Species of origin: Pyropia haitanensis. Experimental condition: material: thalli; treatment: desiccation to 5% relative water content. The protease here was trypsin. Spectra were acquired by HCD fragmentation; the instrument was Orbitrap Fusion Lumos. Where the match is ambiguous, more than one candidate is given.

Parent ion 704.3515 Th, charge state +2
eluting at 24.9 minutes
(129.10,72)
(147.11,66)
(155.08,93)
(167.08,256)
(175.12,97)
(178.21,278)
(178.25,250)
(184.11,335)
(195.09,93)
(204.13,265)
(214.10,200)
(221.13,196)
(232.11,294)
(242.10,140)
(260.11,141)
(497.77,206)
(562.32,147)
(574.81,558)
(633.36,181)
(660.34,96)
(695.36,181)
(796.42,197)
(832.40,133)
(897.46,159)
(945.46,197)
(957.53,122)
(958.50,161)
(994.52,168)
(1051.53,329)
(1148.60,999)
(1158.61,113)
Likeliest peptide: QMPGPTYASSAIGK - 99%
PTMs: none
Chemical formula: C61H98N16O20S
Theoretical neutral mass: 1406.6864 Da
Matched intensity: 60%
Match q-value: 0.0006
From protein: C-phycocyanin alpha chain (cpcA, Q1XDA9)
Residues whose order the peaks leave open: Q1-M2, S9-I12
Annotation:
(129.10,72) <y1-H2O+>
(147.11,66) <y1+>
(155.08,93) <internal-PG>
(167.08,256) <?>
(175.12,97) <?>
(178.21,278) <?>
(178.25,250) <?>
(184.11,335) <?>
(195.09,93) <?>
(204.13,265) <y2+>
(214.10,200) <?>
(221.13,196) <?>
(232.11,294) <a2+>
(242.10,140) <b2-H2O+>
(260.11,141) <b2+>
(497.77,206) <y10++>
(562.32,147) <y6+>
(574.81,558) <y12++>
(633.36,181) <y7+>
(660.34,96) <?>
(695.36,181) <?>
(796.42,197) <y8+>
(832.40,133) <?>
(897.46,159) <y9+>
(945.46,197) <?>
(957.53,122) <?>
(958.50,161) <?>
(994.52,168) <y10+>
(1051.53,329) <y11+>
(1148.60,999) <y12+>
(1158.61,113) <?>